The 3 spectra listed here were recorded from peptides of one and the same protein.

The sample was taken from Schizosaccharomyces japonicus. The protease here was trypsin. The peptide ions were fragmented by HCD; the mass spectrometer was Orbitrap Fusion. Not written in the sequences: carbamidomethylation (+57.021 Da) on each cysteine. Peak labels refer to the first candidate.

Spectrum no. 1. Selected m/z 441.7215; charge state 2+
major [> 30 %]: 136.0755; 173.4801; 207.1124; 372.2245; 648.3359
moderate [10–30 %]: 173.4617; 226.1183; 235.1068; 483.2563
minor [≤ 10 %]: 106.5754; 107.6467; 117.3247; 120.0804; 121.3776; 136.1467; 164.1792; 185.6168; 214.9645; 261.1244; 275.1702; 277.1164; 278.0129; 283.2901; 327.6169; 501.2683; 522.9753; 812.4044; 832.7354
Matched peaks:
120.0804  immonium F
136.0755  immonium Y
207.1124  a2
226.1183  int PQ
235.1068  b2
275.1702  y2
277.1164  int FE
372.2245  y3
483.2563  y4-H2O
501.2683  y4
648.3359  y5
Best match: AYFEPQK
Probability: 95%

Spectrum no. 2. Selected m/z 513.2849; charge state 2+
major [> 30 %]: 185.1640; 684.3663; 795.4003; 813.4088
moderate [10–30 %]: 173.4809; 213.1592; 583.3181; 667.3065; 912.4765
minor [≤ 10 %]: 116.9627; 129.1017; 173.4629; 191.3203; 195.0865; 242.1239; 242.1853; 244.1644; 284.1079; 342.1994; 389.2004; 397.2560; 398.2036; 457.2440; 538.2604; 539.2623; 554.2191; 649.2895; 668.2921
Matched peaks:
129.1017  y1-H2O
185.1640  a2
213.1592  b2
242.1853  y2-H2O
342.1994  b3
397.2560  y3
398.2036  y7-H2O++
583.3181  y5
684.3663  y6
795.4003  y7-H2O
813.4088  y7
912.4765  y8
Best match: LVETGEHIK
Probability: 99%

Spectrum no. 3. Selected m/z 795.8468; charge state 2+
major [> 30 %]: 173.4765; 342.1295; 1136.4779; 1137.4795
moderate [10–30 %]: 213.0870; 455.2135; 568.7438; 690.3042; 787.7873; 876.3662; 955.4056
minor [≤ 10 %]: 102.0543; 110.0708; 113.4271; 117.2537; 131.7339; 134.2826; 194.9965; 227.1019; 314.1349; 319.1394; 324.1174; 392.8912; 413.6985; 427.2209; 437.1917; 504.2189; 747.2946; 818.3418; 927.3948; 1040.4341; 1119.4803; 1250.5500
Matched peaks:
102.0543  immonium E
110.0708  immonium H
213.0870  b2
227.1019  int PE
314.1349  a3
319.1394  y2
324.1174  b3-H2O
342.1295  b3
427.2209  a4
455.2135  b4
504.2189  y4
568.7438  y9++
690.3042  y5
876.3662  y7
1136.4779  y9
1137.4795  y9 M+1
Best match: DPELPYGEWNAHY
Probability: 99%

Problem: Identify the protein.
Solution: Acetyl-CoA/biotin carboxylase (cut6, B6K3W9).